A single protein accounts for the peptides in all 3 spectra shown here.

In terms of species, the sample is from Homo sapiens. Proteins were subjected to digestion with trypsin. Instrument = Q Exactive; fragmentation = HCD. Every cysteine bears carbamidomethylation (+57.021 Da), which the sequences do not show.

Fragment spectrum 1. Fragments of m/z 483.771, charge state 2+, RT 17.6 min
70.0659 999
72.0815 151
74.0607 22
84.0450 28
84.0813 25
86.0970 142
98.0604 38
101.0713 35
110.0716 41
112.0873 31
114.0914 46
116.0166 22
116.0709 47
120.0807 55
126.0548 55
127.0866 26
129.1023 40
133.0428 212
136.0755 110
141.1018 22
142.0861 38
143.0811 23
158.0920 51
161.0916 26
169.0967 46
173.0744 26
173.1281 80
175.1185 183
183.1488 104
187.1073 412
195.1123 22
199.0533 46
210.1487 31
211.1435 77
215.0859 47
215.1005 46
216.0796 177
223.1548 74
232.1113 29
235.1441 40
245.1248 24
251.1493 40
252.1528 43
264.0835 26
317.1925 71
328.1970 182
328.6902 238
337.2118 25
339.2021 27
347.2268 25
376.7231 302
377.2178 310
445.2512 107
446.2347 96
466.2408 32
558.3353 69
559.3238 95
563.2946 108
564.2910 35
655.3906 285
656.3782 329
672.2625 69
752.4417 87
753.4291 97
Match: DVPPLQAAR (prob. 99%)
Matched peaks:
70.0659 999 imm(P)
72.0815 151 imm(V)
74.0607 22 none
84.0450 28 imm(Q-NH3)
84.0813 25 none
86.0970 142 imm(L/I)
98.0604 38 none
101.0713 35 imm(Q)
110.0716 41 none
112.0873 31 imm(R-NH3)
114.0914 46 none
116.0166 22 none
116.0709 47 none
120.0807 55 none
126.0548 55 none
127.0866 26 none
129.1023 40 none
133.0428 212 none
136.0755 110 none
141.1018 22 none
142.0861 38 none
143.0811 23 internal AA
158.0920 51 y1-NH3
161.0916 26 none
169.0967 46 none
173.0744 26 none
173.1281 80 none
175.1185 183 y1
183.1488 104 internal PL-CO
187.1073 412 a2
195.1123 22 internal PP
199.0533 46 none
210.1487 31 none
211.1435 77 internal PL
215.0859 47 none
215.1005 46 b2
216.0796 177 none
223.1548 74 none
232.1113 29 none
235.1441 40 none
245.1248 24 none
251.1493 40 none
252.1528 43 none
264.0835 26 none
317.1925 71 y3
328.1970 182 y6 2+
328.6902 238 none
337.2118 25 none
339.2021 27 internal PLQ
347.2268 25 none
376.7231 302 y7 2+
377.2178 310 none
445.2512 107 y4
446.2347 96 none
466.2408 32 none
558.3353 69 y5
559.3238 95 none
563.2946 108 none
564.2910 35 none
655.3906 285 y6
656.3782 329 none
672.2625 69 none
752.4417 87 y7
753.4291 97 none

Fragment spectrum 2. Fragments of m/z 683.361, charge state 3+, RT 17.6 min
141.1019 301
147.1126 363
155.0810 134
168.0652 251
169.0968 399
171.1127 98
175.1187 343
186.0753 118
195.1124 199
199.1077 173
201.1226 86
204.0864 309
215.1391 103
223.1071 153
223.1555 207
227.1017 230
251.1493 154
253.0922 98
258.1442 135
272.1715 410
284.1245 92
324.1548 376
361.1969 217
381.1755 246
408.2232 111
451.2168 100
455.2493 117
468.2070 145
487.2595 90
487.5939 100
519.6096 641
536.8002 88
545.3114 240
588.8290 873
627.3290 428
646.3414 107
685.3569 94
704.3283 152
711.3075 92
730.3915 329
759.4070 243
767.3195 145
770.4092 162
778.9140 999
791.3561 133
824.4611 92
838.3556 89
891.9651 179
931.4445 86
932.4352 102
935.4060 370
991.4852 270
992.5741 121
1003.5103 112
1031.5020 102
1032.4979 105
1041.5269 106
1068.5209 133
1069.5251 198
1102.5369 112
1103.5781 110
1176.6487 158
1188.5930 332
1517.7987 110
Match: PAPPEPPADSPPAGPLERPR (prob. 99%)
Matched peaks:
141.1019 301 a2
147.1126 363 none
155.0810 134 none
168.0652 251 none
169.0968 399 b2
171.1127 98 none
175.1187 343 y1
186.0753 118 none
195.1124 199 none
199.1077 173 none
201.1226 86 none
204.0864 309 none
215.1391 103 none
223.1071 153 none
223.1555 207 none
227.1017 230 none
251.1493 154 none
253.0922 98 none
258.1442 135 none
272.1715 410 y2
284.1245 92 internal PAD
324.1548 376 internal PPE
361.1969 217 none
381.1755 246 internal PPAD
408.2232 111 none
451.2168 100 none
455.2493 117 none
468.2070 145 internal PPADS
487.2595 90 none
487.5939 100 none
519.6096 641 none
536.8002 88 y10-NH3 2+
545.3114 240 y10 2+
588.8290 873 y11 2+
627.3290 428 y18 3+
646.3414 107 y12 2+
685.3569 94 none
704.3283 152 none
711.3075 92 none
730.3915 329 y14 2+
759.4070 243 none
767.3195 145 none
770.4092 162 y15-NH3 2+
778.9140 999 y15 2+
791.3561 133 none
824.4611 92 none
838.3556 89 none
891.9651 179 y17 2+
931.4445 86 none
932.4352 102 none
935.4060 370 none
991.4852 270 none
992.5741 121 y9
1003.5103 112 none
1031.5020 102 none
1032.4979 105 none
1041.5269 106 none
1068.5209 133 none
1069.5251 198 none
1102.5369 112 none
1103.5781 110 none
1176.6487 158 y11
1188.5930 332 none
1517.7987 110 none

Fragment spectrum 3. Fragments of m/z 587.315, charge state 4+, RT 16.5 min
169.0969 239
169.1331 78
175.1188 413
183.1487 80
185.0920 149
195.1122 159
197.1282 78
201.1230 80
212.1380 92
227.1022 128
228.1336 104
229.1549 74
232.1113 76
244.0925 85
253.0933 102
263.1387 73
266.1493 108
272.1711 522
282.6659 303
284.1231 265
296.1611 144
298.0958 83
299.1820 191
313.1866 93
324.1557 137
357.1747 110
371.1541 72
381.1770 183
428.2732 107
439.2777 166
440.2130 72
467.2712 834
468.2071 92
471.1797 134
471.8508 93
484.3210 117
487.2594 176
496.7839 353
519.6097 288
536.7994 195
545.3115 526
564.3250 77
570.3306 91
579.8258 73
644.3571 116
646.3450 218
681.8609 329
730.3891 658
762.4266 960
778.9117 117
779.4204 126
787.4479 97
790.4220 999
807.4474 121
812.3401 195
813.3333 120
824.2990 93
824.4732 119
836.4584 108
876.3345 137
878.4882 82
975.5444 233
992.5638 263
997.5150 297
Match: AARPAPPEPPADSPPAGPLERPR (prob. 99%)
Matched peaks:
169.0969 239 internal PA
169.1331 78 none
175.1188 413 y1
183.1487 80 none
185.0920 149 internal SP
195.1122 159 internal PP
197.1282 78 none
201.1230 80 none
212.1380 92 none
227.1022 128 internal PE
228.1336 104 none
229.1549 74 none
232.1113 76 none
244.0925 85 none
253.0933 102 none
263.1387 73 none
266.1493 108 internal PAP
272.1711 522 y2
282.6659 303 b6 2+
284.1231 265 internal PAD
296.1611 144 none
298.0958 83 none
299.1820 191 b3
313.1866 93 none
324.1557 137 internal PPE
357.1747 110 none
371.1541 72 internal PADS
381.1770 183 internal PPAD
428.2732 107 y3
439.2777 166 a5
440.2130 72 none
467.2712 834 b5
468.2071 92 internal PPADS
471.1797 134 none
471.8508 93 none
484.3210 117 none
487.2594 176 y14 3+
496.7839 353 y9 2+
519.6097 288 y15 3+
536.7994 195 y10-NH3 2+
545.3115 526 y10 2+
564.3250 77 b6
570.3306 91 none
579.8258 73 y11-H2O 2+
644.3571 116 b7-NH3
646.3450 218 y12 2+
681.8609 329 y13 2+
730.3891 658 y14 2+
762.4266 960 a8
778.9117 117 y15 2+
779.4204 126 y15 2+ isotope
787.4479 97 none
790.4220 999 b8
807.4474 121 y7-NH3
812.3401 195 none
813.3333 120 none
824.2990 93 none
824.4732 119 y7
836.4584 108 none
876.3345 137 none
878.4882 82 y8-NH3
975.5444 233 y9-NH3
992.5638 263 y9
997.5150 297 none

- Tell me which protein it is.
  Putative transmembrane protein INAFM2 (INAFM2, P0DMQ5).

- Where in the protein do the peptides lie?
  DVPPLQAAR (109-117), AARPAPPEPPADSPPAGPLERPR (115-137), PAPPEPPADSPPAGPLERPR (118-137).

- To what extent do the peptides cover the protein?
  In residues: 29 of 153, or 19%.